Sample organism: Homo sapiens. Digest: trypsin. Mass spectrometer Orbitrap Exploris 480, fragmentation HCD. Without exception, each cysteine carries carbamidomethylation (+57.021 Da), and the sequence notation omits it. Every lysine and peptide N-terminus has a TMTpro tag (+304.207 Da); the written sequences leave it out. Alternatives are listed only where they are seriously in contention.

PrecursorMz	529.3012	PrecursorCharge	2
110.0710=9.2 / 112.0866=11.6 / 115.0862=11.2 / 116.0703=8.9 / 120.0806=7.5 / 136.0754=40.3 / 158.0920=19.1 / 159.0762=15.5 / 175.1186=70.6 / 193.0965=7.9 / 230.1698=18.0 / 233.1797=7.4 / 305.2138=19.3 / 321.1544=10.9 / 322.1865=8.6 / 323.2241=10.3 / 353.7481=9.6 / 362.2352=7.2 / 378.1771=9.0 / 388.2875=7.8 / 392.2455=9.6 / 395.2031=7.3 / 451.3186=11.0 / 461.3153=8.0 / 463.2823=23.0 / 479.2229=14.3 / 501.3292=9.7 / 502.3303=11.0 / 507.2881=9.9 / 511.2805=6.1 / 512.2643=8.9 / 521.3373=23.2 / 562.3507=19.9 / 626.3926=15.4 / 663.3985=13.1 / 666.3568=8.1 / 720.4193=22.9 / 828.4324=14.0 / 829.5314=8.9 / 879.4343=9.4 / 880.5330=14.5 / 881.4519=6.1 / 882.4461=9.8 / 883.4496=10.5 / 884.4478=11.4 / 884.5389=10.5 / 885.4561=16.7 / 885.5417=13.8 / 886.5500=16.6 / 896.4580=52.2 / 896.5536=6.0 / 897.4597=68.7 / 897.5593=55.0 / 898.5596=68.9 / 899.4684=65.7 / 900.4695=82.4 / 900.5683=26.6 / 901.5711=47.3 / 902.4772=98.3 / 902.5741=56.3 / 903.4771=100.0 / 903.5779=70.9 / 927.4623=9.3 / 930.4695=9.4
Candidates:
1. SAVTGYR: 98%
Mods: only the fixed ones
Elemental formula: C40[13C]7H77N11[15N]2O14
Intensity explained: 20%
Bonds covered: 6 of 6
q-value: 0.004
Observed mass: 1056.588 Da
Termini: one end was not made by the enzyme
Fragment ions: 112.0866 immonium R-NH3, 136.0754 immonium Y, 158.0920 y1-NH3+, 175.1186 y1+, 305.2138 cleaved tag, 321.1544 y2-NH3+, 378.1771 y3-NH3+, 392.2455 b1+, 395.2031 y3+, 463.2823 b2+, 479.2229 y4-NH3+, 562.3507 b3+, 663.3985 b4+, 666.3568 y6+, 720.4193 b5+